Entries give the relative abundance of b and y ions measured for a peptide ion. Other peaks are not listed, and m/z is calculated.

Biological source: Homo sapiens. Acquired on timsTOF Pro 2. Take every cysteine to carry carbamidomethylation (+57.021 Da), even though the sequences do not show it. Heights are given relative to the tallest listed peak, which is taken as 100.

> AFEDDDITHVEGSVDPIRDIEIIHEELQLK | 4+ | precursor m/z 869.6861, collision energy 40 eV
260.197 78 y2
388.255 32 y3
501.340 20 y4
505.287 61 y8++
522.717 100 b9++
578.209 32 b5
630.382 38 y5
693.236 39 b6
759.425 23 y6
896.484 33 y7
923.525 60 y15++
981.039 25 y16++
1030.573 8 y17++
1044.427 24 b9
1102.600 25 y19++
1122.652 22 y9
1143.495 36 b10
1167.121 41 y20++
1216.655 33 y21++
1272.538 29 b11
1285.185 39 y22++
1290.627 17 b23++
1335.708 45 y23++

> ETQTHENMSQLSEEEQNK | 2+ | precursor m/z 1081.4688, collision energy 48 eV
261.156 100 y2
460.204 87 b4
518.257 79 y4
597.263 58 b5
776.342 83 y6
840.348 84 b7
863.374 63 y7
971.389 63 b8
976.458 99 y8
1186.479 21 b10
1299.563 63 b11
1565.675 47 y13

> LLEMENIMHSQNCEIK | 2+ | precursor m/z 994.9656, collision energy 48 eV
227.175 100 b2
487.258 57 b4
549.270 61 y4
663.313 45 y5
878.404 55 y7
1015.463 43 y8
1111.527 8 b9
1146.503 14 y9
1259.587 57 y10
1326.618 32 b11

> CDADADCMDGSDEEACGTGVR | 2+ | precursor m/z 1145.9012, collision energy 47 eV
347.102 59 b3
432.257 36 y4
462.129 93 b4
489.278 32 y5
533.166 100 b5
648.193 37 b6
649.309 28 y6
720.346 68 y7
939.264 18 b8
978.431 38 y9
1054.291 49 b9
1093.458 72 y10
1111.312 26 b10
1198.345 54 b11
1237.511 53 y12
1352.538 22 y13
1642.494 34 b15

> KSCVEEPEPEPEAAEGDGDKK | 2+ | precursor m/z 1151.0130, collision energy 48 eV
275.208 56 y2
447.256 100 y4
475.233 62 b4
562.283 27 y5
604.276 76 b5
619.305 43 y6
733.319 68 b6
748.347 97 y7
890.421 64 y9
959.414 71 b8
1116.517 75 y11
1342.612 39 y13

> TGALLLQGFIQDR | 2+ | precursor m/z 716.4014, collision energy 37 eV
230.114 26 b3
290.146 9 y2
343.198 23 b4
418.204 21 y3
456.282 49 b5
531.289 36 y4
569.366 24 b6
678.357 28 y5
697.424 22 b7
735.378 100 y6
754.446 12 b8
863.437 64 y7
976.521 32 y8
1089.605 8 y9
1202.689 17 y10